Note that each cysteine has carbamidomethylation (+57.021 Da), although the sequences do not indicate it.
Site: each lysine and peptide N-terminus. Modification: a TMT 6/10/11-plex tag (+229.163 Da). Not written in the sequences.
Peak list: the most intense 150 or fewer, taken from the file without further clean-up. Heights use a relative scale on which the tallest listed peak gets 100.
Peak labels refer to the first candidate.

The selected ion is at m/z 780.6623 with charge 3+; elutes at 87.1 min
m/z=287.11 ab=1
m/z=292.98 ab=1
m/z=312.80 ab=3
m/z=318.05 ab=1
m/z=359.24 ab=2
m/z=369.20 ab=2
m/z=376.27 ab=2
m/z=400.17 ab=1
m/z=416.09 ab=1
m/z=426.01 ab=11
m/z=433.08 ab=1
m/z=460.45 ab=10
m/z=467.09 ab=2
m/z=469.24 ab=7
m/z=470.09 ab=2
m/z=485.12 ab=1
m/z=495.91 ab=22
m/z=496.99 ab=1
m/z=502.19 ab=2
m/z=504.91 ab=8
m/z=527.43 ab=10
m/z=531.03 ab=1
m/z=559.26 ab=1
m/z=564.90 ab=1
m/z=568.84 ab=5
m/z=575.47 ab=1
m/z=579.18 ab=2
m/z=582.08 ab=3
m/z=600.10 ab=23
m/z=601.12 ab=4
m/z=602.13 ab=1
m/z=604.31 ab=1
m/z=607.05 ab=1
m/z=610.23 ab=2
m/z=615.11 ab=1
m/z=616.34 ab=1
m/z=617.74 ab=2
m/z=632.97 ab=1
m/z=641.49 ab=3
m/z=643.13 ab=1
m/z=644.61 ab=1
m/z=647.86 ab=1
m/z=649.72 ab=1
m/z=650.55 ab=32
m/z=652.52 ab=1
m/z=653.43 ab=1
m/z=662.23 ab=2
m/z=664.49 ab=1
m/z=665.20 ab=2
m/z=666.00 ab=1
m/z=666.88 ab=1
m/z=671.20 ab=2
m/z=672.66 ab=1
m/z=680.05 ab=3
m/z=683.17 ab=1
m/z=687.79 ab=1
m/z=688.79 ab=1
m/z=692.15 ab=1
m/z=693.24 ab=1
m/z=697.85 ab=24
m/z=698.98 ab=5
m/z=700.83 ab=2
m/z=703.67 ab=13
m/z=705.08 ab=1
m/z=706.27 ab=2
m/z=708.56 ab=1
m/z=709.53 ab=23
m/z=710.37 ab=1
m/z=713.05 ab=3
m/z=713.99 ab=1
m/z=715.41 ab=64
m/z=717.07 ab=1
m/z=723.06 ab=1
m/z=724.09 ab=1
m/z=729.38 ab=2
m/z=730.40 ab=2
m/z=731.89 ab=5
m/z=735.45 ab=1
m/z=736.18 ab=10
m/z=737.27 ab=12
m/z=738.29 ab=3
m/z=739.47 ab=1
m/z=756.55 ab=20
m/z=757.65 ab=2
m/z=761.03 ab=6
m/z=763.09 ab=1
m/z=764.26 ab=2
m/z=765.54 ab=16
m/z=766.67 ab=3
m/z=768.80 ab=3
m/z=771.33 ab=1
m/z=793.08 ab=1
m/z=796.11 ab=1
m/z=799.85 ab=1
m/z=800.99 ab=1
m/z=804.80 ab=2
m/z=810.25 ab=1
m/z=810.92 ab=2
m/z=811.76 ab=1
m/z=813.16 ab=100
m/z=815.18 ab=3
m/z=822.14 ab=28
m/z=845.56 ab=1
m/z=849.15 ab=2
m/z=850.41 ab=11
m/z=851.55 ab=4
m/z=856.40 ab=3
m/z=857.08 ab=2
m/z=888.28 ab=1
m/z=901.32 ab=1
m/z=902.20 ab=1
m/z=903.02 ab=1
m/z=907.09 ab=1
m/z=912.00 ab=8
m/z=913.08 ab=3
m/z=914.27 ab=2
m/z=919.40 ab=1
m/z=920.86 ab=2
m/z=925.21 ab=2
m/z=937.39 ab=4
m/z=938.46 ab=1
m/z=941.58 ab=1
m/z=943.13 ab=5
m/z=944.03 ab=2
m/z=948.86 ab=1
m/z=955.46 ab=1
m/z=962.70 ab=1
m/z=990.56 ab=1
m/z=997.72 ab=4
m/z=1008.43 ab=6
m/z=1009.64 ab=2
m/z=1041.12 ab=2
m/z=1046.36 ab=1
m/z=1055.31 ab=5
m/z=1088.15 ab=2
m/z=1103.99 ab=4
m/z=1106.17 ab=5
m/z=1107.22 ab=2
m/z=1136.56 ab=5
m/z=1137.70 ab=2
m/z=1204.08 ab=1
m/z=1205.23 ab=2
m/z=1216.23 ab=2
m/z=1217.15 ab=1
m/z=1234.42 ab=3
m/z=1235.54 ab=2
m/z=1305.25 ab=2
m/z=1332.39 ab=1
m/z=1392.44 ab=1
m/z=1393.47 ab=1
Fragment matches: y5 697.85, y6 +L 810.92, y7 +T 912.00, y8 +E 1041.12, b1 +E 359.24, b3 +PA 527.43, b5 +PL 737.27, b6 +L 850.41, b6^2+ 426.01, b7 +S 937.39, b8 +A 1008.43, b9 +Q 1136.56, b9^2+ 568.84, b10^2+ +Y 650.55, b12^2+ +ET 765.54, b13^2+ +L 822.14, b17^2+ 1103.99, y5-98 600.10, y6-98 713.05, y8-98 943.13, y9-98 1106.17, y10-98 1234.42, b12-18^2+ 756.55, b13-18^2+ 813.16, b14-98^2+ 856.40, y5-98 isotope 601.12, y5 isotope 698.98, y6-98 isotope 713.99, b5 isotope 738.29, y6 isotope 811.76, b6 isotope 851.55, y7 isotope 913.08, b7 isotope 938.46, y8-98 isotope 944.03, y9-98 isotope 1107.22, b9 isotope 1137.70, y10-98 isotope 1235.54
Putative peptide: EPAPLLSAQYETLS(+79.97)DS(+79.97)DD, fairly confident
Calculated mass: 2338.9698 Da
Intensity explained: 54%
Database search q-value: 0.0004
Measured neutral mass: 2338.965 Da

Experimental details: The sample was prepared from Homo sapiens. The sample: strain: HEK293T; material: cells; extract: phosphopeptide enrichment (Fe-NTA); fraction: 3. Proteins were digested with trypsin. Mass spectrometer Orbitrap Fusion Lumos, fragmentation CID. Fragments were measured at unit resolution, so match them within 0.5 m/z.